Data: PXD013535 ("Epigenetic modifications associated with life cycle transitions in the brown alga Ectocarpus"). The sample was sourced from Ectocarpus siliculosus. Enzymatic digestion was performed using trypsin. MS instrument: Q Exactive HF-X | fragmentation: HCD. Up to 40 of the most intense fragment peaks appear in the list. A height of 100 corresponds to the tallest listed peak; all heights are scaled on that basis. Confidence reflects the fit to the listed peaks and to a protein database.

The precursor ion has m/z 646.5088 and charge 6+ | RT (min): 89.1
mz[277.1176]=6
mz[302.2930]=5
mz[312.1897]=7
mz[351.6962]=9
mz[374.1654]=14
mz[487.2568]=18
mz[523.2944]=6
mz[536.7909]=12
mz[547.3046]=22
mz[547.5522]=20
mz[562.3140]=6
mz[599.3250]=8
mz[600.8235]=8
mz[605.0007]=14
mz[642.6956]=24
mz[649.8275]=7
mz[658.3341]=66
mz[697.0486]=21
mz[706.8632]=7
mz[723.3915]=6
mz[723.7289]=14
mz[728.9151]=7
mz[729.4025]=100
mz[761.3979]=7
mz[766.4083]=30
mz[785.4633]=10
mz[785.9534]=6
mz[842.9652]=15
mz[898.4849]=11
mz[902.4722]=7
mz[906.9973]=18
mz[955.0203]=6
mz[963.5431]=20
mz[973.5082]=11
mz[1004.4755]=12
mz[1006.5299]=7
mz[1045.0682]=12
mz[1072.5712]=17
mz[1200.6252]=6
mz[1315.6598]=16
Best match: TPLPDHIQAVQDPFEPYLQDIIKEVREERLER [high]
Mods: none | Mass error: +0.8 ppm | Backbone bonds with an ion: 15 of 31 | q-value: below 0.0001 | Source protein: Ubiquinol cytochrome c reductase subunit QCR7 (QCR, D8LK78) | Position in protein: 76-107 | Organism: Ectocarpus siliculosus | Measured neutral mass: 3873.009 Da | Order taken from the database: T1-L3, P4-Q8, F14-E15, I22-E27, E28-R32
Fragment matches: 277.12 (int(FE)), 312.19 (b(3)), 351.70 (y(5)++), 487.26 (b(9)++), 536.79 (b(10)++), 562.31 (y(13)+++), 599.33 (y(9)-H2O++), 600.82 (b(11)++), 605.00 (y(14)+++), 642.70 (y(15)+++), 649.83 (b(12)-NH3++), 658.33 (b(12)++), 697.05 (y(16)+++), 706.86 (b(13)++), 728.92 (y(11)++), 729.40 (y(17)+++), 785.46 (y(12)++), 842.97 (y(13)++), 898.48 (y(14)-NH3++), 902.47 (b(8)), 907.00 (y(14)++), 955.02 (y(15)-NH3++), 963.54 (y(15)++), 973.51 (b(9)), 1045.07 (y(16)++), 1072.57 (b(10)), 1200.63 (b(11)), 1315.66 (b(12))